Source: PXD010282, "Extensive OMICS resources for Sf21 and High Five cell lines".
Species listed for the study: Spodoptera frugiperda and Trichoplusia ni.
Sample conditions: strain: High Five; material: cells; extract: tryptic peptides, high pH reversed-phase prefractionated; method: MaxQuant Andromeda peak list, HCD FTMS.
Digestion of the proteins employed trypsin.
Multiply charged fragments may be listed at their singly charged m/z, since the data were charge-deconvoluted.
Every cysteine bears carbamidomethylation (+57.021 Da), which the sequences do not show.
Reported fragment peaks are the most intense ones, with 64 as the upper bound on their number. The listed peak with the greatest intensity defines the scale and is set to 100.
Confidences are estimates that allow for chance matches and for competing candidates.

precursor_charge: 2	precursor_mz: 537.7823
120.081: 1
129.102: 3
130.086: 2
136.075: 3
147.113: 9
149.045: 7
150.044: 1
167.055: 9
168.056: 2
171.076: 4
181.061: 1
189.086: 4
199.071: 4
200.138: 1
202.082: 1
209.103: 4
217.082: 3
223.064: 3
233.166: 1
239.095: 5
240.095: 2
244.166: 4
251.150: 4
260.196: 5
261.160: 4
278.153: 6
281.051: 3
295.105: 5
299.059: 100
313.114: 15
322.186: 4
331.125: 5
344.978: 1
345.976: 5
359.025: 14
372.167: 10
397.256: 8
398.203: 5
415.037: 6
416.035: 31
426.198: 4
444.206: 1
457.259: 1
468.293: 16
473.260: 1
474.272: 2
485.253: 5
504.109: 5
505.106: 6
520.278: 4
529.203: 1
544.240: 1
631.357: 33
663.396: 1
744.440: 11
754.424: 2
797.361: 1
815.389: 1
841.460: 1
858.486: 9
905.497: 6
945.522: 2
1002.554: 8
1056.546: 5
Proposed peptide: ESNLYAHIK (0.90); else ESNLYAHLK (0.05)
The I/L forms fit the peaks equally well.
Modified residues: none
Calculated mass: 1073.5506 Da
Mass error: -0.5 ppm
Explained intensity: 36%
Backbone bonds with an ion: 8 of 8
Measured neutral mass: 1073.550 Da
Annotation, assuming the first: y1 147.11 | y2 260.20 | y3 397.26 | y4 468.29 | y5 631.36 | y6 744.44 | y7 858.49 | y8 945.52 | y8++ 473.26 | b2 217.08 | b3 331.13 | b4 444.21 | y1-H2O 129.10 | y1-NH3 130.09 | y7-NH3 841.46 | b2-H2O 199.07 | b3-H2O 313.11 | b4-H2O 426.20 | b7-H2O 797.36 | a2 189.09 | internal AHI 322.19 | internal YAH 372.17 | internal LYAH 485.25 | imm Y 136.08